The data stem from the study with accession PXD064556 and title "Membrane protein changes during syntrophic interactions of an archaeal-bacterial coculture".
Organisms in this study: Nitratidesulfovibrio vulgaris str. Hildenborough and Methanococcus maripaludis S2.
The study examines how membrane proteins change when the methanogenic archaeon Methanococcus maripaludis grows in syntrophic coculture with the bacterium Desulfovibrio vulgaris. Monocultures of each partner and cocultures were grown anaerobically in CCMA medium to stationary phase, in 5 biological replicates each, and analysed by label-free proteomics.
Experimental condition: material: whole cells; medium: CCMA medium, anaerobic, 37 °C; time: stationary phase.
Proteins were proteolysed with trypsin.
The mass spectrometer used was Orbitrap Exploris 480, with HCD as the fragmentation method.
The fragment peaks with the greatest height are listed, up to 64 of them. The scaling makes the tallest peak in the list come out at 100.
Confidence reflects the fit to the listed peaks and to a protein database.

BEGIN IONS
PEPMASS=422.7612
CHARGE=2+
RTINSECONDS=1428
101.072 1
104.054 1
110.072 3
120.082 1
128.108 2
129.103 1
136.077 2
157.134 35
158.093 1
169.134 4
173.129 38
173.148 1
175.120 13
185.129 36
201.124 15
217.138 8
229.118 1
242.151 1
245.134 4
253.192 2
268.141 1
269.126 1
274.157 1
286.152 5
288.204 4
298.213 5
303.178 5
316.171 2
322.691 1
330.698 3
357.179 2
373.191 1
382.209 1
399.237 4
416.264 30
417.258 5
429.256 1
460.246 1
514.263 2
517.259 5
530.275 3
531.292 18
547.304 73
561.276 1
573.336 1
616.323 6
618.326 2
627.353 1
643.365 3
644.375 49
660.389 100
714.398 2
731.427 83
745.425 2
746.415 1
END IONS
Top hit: IAIMLQR - very strong
PTMs: none | Chemical formula: C37H69N11O9S | Theoretical neutral mass: 843.5000 Da | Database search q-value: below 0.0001 | Protein match: Methyl coenzyme M reductase, component A2 (atwA, Q6LZK7) | Location: 112-118 | Organism: Methanococcus maripaludis | Measured neutral mass: 843.508 Da
Assigned peaks: 101.07 imm Q, 104.05 imm M, 157.13 a2, 158.09 y1-NH3, 175.12 y1, 185.13 b2, 217.14 int IM-CO, 242.15 int LQ, 245.13 int IM, 274.16 y4^2+, 286.15 y2-NH3, 298.21 b3, 303.18 y2, 316.17 int AIM, 330.70 y5^2+, 373.19 int MLQ, 399.24 y3-NH3, 416.26 y3, 429.26 b4, 530.28 y4-NH3, 547.30 y4, 643.37 y5-NH3, 660.39 y5, 714.40 y6-NH3, 731.43 y6